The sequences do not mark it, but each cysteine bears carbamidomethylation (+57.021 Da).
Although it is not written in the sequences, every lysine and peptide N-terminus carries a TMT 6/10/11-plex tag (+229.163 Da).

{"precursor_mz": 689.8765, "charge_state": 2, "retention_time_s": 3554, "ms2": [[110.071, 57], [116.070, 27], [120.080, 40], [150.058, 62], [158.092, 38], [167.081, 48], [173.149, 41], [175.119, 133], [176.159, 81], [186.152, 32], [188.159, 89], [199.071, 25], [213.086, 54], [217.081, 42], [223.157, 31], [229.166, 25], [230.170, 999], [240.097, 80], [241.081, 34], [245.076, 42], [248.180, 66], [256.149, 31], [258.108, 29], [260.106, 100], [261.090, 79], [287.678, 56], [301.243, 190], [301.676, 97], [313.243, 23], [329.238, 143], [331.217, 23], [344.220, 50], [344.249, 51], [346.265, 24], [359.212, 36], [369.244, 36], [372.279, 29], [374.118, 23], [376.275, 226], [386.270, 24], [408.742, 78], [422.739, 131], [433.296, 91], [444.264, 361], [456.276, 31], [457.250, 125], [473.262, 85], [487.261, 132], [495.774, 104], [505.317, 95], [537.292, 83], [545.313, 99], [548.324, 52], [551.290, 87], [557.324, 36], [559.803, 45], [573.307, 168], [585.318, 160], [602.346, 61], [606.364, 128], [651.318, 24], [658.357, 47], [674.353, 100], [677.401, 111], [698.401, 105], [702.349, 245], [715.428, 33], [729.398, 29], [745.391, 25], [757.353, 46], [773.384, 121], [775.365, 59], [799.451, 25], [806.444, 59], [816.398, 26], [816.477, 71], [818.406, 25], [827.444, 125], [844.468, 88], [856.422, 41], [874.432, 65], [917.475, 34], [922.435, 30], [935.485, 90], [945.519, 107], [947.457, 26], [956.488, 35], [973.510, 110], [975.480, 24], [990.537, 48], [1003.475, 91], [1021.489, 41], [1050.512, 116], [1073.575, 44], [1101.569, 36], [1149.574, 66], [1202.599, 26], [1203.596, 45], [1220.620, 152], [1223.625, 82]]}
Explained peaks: [(376.28, "y1+ +K"), (505.32, "y2+ +E"), (606.36, "y3+ +T"), (677.40, "y4+ +A"), (806.44, "y5+ +E"), (935.49, "y6+ +E"), (1050.51, "y7+ +D"), (329.24, "b1+ +V"), (444.26, "b2+ +D"), (573.31, "b3+ +E"), (702.35, "b4+ +E"), (773.38, "b5+ +A"), (874.43, "b6+ +T"), (1003.48, "b7+ +E"), (917.48, "y6-H2O+"), (856.42, "b6-H2O+"), (301.24, "a1+"), (545.31, "a3+"), (674.35, "a4+"), (745.39, "a5+"), (975.48, "a7+"), (374.12, "internal-DEE"), (230.17, "tag ion")]
Putative IDs:
1. VDEEATEK, 0.99
Mass error: -0.6 ppm | Matched intensity: 44% | Cleavages seen: 7 of 7 | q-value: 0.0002

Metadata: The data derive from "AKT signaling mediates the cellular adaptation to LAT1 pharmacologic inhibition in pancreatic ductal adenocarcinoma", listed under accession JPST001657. Source species: Homo sapiens. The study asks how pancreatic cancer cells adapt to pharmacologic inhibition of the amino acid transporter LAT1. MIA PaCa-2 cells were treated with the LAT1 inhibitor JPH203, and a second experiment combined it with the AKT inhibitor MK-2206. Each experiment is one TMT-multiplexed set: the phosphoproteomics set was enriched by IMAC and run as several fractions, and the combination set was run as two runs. Sample conditions: strain: MIA PaCa-2; material: cells. The proteins had been digested by trypsin. Acquired on Q Exactive.